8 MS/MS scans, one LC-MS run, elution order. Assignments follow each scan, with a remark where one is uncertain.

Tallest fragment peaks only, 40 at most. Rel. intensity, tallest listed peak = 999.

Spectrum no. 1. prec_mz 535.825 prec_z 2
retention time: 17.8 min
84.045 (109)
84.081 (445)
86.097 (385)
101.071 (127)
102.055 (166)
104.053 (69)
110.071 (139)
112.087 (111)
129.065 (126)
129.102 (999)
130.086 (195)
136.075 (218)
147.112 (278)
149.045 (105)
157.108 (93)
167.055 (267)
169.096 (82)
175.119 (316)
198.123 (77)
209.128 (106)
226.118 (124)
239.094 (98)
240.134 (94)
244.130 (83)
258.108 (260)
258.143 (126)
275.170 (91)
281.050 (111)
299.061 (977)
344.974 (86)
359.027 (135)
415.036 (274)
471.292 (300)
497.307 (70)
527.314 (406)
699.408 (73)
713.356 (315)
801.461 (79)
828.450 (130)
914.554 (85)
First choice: RILNVTQAR
Match confidence: 80%
Close rivals: RADRLLAAGK 5%
Identified fragments (best match): 84.045 immonium Q-NH3; 86.097 immonium L/I; 101.071 immonium Q; 112.087 immonium R-NH3; 157.108 y(1)-H2O+; 175.119 y(1)+; 527.314 precursor-NH3++; 801.461 y(7)+; 914.554 y(8)+

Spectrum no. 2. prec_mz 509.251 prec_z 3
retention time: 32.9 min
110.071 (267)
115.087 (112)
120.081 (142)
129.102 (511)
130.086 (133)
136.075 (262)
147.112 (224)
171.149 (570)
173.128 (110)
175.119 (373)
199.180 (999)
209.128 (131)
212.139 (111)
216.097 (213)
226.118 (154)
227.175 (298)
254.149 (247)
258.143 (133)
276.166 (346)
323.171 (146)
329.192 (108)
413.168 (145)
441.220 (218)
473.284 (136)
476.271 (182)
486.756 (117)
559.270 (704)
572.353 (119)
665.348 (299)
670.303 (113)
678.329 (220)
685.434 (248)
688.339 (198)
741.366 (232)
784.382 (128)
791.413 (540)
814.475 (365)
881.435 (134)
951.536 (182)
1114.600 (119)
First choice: ILDDTSPPQPGEEK
Match confidence: 90%
PTMs: none | Molecular formula: C65H104N16O26 | Intensity explained: 39% | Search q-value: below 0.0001 | Protein match: Carnitine O-palmitoyltransferase 1, muscle isoform (Cpt1b, Q63704)
Identified fragments: 129.102 y(1)-H2O+; 130.086 y(1)-NH3+; 147.112 y(1)+; 199.180 a(2)+; 227.175 b(2)+; 258.143 y(2)-H2O+; 323.171 int(PPQ); 413.168 int(PGEE); 441.220 y(8)++; 559.270 y(5)+; 670.303 y(6)-NH3+; 784.382 y(7)+; 881.435 y(8)+
Another precursor seems to contribute: VVSQYHELVVQAR, 3+, precursor 509.95. Ions: 175.119 y(1)+; 473.284 y(4)+; 572.353 y(5)+; 685.434 y(6)+; 814.475 y(7)+; 951.536 y(8)+; 1114.600 y(9)+

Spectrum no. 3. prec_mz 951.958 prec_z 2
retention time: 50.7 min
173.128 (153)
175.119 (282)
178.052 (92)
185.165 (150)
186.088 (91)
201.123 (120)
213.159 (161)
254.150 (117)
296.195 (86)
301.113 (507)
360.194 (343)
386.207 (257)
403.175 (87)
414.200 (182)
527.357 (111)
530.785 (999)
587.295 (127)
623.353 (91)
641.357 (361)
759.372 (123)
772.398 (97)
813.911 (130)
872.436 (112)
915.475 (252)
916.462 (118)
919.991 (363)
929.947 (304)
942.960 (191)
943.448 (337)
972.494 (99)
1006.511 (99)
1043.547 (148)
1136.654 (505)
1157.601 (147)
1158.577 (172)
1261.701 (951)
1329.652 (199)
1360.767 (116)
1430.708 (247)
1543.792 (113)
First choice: TVGEC[Nethylmaleimide]LDATAQRFPNR
Match confidence: 90%
PTMs: N-ethylmaleimide on C5 | Molecular formula: C80H127N25O27S | Intensity explained: 32% | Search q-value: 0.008
Identified fragments: 173.128 a(2)+; 175.119 y(1)+; 201.123 b(2)+; 386.207 y(3)+; 530.785 y(9)++; 942.960 precursor-H2O++; 943.448 precursor-NH3++; 972.494 y(8)-NH3+; 1043.547 y(9)-NH3+; 1157.601 y(10)-H2O+; 1158.577 y(10)-NH3+
Another precursor seems to contribute: VIM[Oxidation]ITGDNKGTAVAIC[Nethylmaleimide]R, 2+, precursor 951.99. Ions: 213.159 b(2)+; 360.194 b(3)+; 403.175 y(2)+; 587.295 y(4)+; 915.475 y(8)+; 1329.652 y(12)+; 1430.708 y(13)+; 1543.792 y(14)+

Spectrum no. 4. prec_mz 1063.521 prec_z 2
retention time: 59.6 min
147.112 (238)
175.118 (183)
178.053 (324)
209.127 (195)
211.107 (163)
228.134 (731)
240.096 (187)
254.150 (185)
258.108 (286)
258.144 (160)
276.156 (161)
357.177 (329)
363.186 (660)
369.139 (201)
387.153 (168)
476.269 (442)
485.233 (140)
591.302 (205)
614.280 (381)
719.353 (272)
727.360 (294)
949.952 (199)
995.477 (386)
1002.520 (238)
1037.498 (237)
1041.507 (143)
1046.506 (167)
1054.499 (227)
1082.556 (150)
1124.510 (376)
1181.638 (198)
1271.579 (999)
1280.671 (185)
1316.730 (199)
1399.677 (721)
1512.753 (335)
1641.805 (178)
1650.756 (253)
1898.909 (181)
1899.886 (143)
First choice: VQEQELKFEFEQDLSEK
Match confidence: 99%
PTMs: none | Molecular formula: C94H144N22O34 | Intensity explained: 80% | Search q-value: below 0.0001 | Protein match: MICOS complex subunit Mic60 (Immt, Q3KR86)
Identified fragments: 147.112 y(1)+; 211.107 b(2)-NH3+; 228.134 b(2)+; 240.096 int(QE-H2O); 258.108 int(QE); 258.144 y(2)-H2O+; 276.156 y(2)+; 357.177 b(3)+; 363.186 y(3)+; 369.139 int(EQE-H2O); 387.153 int(EQE); 476.269 y(4)+; 485.233 b(4)+; 591.302 y(5)+; 614.280 b(5)+; 719.353 y(6)+; 727.360 b(6)+; 949.952 y(15)++; 995.477 y(8)+; 1002.520 b(8)+; 1054.499 precursor-H2O++; 1124.510 y(9)+; 1271.579 y(10)+; 1399.677 y(11)+; 1512.753 y(12)+; 1641.805 y(13)+; 1650.756 b(13)+; 1898.909 y(15)+

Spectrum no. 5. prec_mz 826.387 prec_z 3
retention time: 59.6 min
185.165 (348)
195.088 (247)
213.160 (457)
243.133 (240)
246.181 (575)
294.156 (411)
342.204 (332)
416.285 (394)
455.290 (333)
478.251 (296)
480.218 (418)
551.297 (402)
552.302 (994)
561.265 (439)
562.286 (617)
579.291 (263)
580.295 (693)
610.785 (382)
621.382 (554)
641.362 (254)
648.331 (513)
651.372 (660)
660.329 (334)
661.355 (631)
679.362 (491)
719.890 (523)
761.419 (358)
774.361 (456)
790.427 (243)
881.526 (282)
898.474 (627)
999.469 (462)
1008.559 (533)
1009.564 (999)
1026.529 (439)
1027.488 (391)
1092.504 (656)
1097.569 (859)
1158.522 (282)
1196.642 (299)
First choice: VGHGEPSDRADVVMSMATEDFVK
Match confidence: 90%
PTMs: none | Molecular formula: C104H165N29O37S2 | Intensity explained: 23% | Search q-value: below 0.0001
Identified fragments: 246.181 y(2)+; 294.156 b(3)+; 480.218 b(5)+; 610.785 b(12)++; 660.329 b(13)++; 774.361 y(21)+++; 999.469 y(18)++; 1027.488 y(9)+; 1092.504 y(20)++; 1158.522 y(10)+
Another precursor seems to contribute: LVLEVAQHLGESTVR, 2+, precursor 825.96. Ions: 213.160 b(2)+; 455.290 b(4)+; 648.331 y(6)+; 761.419 y(7)+; 898.474 y(8)+; 1026.529 y(9)+; 1097.569 y(10)+; 1196.642 y(11)+

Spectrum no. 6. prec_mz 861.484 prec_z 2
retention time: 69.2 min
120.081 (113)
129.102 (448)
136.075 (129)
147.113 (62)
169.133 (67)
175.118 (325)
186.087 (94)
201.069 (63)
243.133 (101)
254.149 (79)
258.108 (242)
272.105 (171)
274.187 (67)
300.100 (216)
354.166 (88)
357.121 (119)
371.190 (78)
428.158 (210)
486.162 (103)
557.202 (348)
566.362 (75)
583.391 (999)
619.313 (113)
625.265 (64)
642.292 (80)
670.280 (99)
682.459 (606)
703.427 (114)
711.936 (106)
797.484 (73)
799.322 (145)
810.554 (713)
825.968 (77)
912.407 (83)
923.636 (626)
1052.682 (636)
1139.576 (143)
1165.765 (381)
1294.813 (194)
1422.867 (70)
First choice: AC[Nethylmaleimide]QELELKVPLVVR
Match confidence: 99%
PTMs: N-ethylmaleimide on C2 | Molecular formula: C77H132N20O22S | Intensity explained: 84% | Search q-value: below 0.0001 | Protein match: Succinate--CoA ligase [GDP-forming] subunit beta, mitochondrial (Suclg2, A0A8I6AHY6)
Identified fragments: 175.118 y(1)+; 243.133 int(EL); 258.108 int(QE); 272.105 a(2)+; 274.187 y(2)+; 300.100 b(2)+; 357.121 int(C[Nethylmaleimide]Q); 371.190 int(QEL); 428.158 b(3)+; 486.162 int(C[Nethylmaleimide]QE); 557.202 b(4)+; 566.362 y(5)-NH3+; 583.391 y(5)+; 642.292 a(5)+; 670.280 b(5)+; 682.459 y(6)+; 703.427 y(12)-NH3++; 711.936 y(12)++; 799.322 b(6)+; 810.554 y(7)+; 825.968 y(13)++; 912.407 b(7)+; 923.636 y(8)+; 1052.682 y(9)+; 1139.576 b(9)+; 1165.765 y(10)+; 1294.813 y(11)+; 1422.867 y(12)+

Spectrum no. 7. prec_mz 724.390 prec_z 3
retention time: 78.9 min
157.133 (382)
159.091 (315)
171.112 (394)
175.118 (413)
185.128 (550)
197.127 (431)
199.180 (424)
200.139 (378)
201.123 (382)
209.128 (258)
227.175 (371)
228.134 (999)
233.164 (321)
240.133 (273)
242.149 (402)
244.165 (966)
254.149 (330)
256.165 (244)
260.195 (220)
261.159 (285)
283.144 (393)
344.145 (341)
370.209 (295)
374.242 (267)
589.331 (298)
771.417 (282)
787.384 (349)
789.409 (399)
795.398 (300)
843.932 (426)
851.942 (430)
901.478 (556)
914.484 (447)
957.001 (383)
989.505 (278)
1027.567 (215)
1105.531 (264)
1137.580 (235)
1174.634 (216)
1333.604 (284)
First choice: AAVQVLDDIEKSLAEKQQSV
Match confidence: 90%
PTMs: none | Molecular formula: C93H159N25O34 | Intensity explained: 23% | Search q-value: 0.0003 | Protein match: Methylmalonyl-CoA mutase, mitochondrial (Mmut, D3ZKG1)
Identified fragments: 242.149 b(3)+; 344.145 int(LDD); 370.209 b(4)+; 589.331 y(5)+; 789.409 y(7)+; 795.398 y(14)++; 851.942 y(15)++; 901.478 y(16)++; 957.001 y(17)-NH3++

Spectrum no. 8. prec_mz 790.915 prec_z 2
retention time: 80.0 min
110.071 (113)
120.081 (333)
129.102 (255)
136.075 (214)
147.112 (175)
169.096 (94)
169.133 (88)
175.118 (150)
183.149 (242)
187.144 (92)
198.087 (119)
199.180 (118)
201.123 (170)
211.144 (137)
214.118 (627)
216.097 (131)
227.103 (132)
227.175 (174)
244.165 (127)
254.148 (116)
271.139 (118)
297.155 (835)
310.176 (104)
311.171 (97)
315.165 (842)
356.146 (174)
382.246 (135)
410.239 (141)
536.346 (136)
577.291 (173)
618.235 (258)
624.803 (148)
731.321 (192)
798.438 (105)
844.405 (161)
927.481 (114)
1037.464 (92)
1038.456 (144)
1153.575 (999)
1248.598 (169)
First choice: VNTLPEEFDLLYK
Match confidence: 99%
PTMs: none | Molecular formula: C74H113N15O23 | Intensity explained: 77% | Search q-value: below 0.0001 | Protein match: Popeye domain containing 2 (Popdc2, A0A8I6GG90)
Identified fragments: 120.081 immonium F; 129.102 y(1)-H2O+; 136.075 immonium Y; 147.112 y(1)+; 183.149 int(LP-CO); 198.087 int(NT-H2O); 199.180 int(LL-CO); 211.144 int(LP); 214.118 b(2)+; 216.097 int(NT); 227.103 int(PE); 227.175 int(LL); 297.155 b(3)-H2O+; 310.176 y(2)+; 315.165 b(3)+; 356.146 int(PEE); 410.239 b(4)-H2O+; 536.346 y(4)+; 577.291 y(9)++; 618.235 int(PEEFD); 731.321 int(PEEFDL); 798.438 y(6)+; 927.481 y(7)+; 1153.575 y(9)+

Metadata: Sample species: Rattus norvegicus. enzyme=trypsin. The mass spectrometer used for acquisition was Q Exactive HF.